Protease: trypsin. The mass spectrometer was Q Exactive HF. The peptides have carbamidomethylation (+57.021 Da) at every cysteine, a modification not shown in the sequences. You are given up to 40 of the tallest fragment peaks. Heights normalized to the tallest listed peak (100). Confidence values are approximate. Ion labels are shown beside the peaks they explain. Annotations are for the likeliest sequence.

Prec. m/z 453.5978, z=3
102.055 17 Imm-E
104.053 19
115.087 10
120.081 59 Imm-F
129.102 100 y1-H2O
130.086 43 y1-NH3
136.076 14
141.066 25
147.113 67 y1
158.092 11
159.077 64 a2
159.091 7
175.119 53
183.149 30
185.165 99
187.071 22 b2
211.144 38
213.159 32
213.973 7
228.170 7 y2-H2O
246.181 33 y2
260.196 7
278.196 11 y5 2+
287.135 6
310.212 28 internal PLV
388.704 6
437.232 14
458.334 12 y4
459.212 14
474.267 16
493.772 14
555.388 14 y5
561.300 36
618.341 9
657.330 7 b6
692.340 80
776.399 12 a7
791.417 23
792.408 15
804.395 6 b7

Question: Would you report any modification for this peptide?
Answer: No, none.

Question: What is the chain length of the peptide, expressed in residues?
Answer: Its length is 12 residues.

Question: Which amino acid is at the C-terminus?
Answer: Lysine, written K.

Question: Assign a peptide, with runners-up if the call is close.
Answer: {"DAGRKEFPLVVK": "99%"}

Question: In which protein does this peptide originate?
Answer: Translation initiation factor IF-2 (infB, A0A1I7NTP5, Hyphomicrobium facile), residues 718 to 729.

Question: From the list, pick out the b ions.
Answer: b2, b6 and b7.

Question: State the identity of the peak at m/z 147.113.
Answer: The identity of the m/z 147.113 peak is y1: the last residue (K), charge 1+.